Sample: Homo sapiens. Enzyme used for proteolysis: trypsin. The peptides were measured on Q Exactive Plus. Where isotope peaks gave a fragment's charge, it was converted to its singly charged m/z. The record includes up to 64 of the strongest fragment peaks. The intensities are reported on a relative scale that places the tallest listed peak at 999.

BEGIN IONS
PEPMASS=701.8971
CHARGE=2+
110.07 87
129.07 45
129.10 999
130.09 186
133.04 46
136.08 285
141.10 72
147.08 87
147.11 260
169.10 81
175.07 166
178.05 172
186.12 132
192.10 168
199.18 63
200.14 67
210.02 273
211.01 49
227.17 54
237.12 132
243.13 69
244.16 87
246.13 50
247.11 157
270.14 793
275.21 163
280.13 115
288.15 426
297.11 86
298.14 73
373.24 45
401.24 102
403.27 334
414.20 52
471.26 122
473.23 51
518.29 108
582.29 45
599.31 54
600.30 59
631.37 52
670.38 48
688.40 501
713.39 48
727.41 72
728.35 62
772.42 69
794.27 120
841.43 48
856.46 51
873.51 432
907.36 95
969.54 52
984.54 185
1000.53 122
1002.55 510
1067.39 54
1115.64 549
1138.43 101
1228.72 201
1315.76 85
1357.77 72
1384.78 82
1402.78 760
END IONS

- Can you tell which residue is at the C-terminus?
  The residue is lysine (K).

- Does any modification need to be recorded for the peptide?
  Yes. What should be reported: carbamidomethylation on K6.

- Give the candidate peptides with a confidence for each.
  #1 SSLLEK(cam)GLDGAKK 90%

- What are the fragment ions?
  129.07 [GA internal]; 129.10 [y1-H2O]; 130.09 [y1-NH3]; 147.08 [a2]; 147.11 [y1]; 175.07 [b2]; 199.18 [LL-CO internal]; 200.14 [AK internal]; 227.17 [LL internal]; 243.13 [LE internal]; 270.14 [b3-H2O]; 275.21 [y2]; 288.15 [b3]; 373.24 [a4]; 401.24 [b4]; 403.27 [y4]; 471.26 [K(cam)GLD internal]; 518.29 [y5]; 631.37 [y6]; 670.38 [y7-H2O]; 688.40 [y7]; 772.42 [b7]; 873.51 [y8]; 984.54 [y9-H2O]; 1000.53 [b9]; 1002.55 [y9]; 1115.64 [y10]; 1228.72 [y11]; 1315.76 [y12]; 1402.78 [precursor]

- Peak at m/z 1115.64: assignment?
  The signal at m/z 1115.64 corresponds to y10, namely the last 10 residues (LEKGLDGAKK), charge 1+.

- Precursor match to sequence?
  Calculated m/z 701.8986 implies an error of -2.2 ppm.

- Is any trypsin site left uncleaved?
  1 in total, after K12.